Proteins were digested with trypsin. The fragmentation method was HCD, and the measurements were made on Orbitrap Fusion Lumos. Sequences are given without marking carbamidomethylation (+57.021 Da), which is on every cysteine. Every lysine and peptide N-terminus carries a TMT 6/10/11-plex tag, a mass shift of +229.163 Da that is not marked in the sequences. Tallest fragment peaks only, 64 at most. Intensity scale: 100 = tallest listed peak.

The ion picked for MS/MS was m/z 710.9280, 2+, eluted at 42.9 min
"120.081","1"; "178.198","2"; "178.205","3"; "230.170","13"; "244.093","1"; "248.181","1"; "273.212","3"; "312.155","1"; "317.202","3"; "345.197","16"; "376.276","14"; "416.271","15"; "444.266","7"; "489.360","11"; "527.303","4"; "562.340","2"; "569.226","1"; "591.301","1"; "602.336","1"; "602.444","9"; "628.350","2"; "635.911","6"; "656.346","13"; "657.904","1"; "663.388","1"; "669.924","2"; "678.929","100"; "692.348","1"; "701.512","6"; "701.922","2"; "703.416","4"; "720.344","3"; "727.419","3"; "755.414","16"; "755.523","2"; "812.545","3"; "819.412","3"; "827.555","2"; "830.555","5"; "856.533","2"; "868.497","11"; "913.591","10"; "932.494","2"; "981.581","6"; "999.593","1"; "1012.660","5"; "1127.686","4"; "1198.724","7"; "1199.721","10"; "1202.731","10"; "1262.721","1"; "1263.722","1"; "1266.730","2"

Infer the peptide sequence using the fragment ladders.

The precursor has m/z 710.9280 and charge 2+, which gives a neutral mass of 1419.841 Da.

y ladder, starting at 19.018 for water plus a proton, read from the C-terminus:
y1 376.276: +357.258 = K(+229.16)
y2 489.360: +113.084 = L/I
y3 602.444: +113.084 = L/I
y4 701.512: +99.068 = V
y5 830.555: +129.043 = E
What is left from the last y ion to MH+: 590.29 = a gap of unknown composition

b ladder, read from the N-terminal end, beginning with a proton (1.007):
b1 345.197: +344.190 = D with the terminal +229.16
b2 444.266: +99.069 = V
b3 591.301: +147.035 = M(+15.99)
b4 720.344: +129.043 = E
b5 819.412: +99.068 = V
b6 932.494: +113.082 = L/I
Spacing between the final b ion and MH+ minus water: 470.34 = a gap that fits K(+229.16) + L/I (order open)

Matched peptide: DVM[Oxidation]EVILK. Calculated mass: 1419.841 Da. The ladders do not distinguish L from I.

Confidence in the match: 99%
Assignments: 678.929 = parent-CH4SO 2+ | 755.414 = b5-CH4SO | 345.197 = b1 | 416.271 = a2 | 376.276 = y1 | 230.170 = cleaved tag | 656.346 = b4-CH4SO | 868.497 = b6-CH4SO | 489.360 = y2 | 913.591 = y6-CH4SO | 602.444 = y3 | 444.266 = b2 | 981.581 = b7-CH4SO | 701.512 = y4 | 1012.660 = y7-CH4SO | 830.555 = y5 | 527.303 = b3-CH4SO | 720.344 = b4 | 819.412 = b5 | 812.545 = y5-H2O | 317.202 = a1 | 932.494 = b6 | 701.922 = parent-H2O 2+ | 591.301 = b3 | 692.348 = a4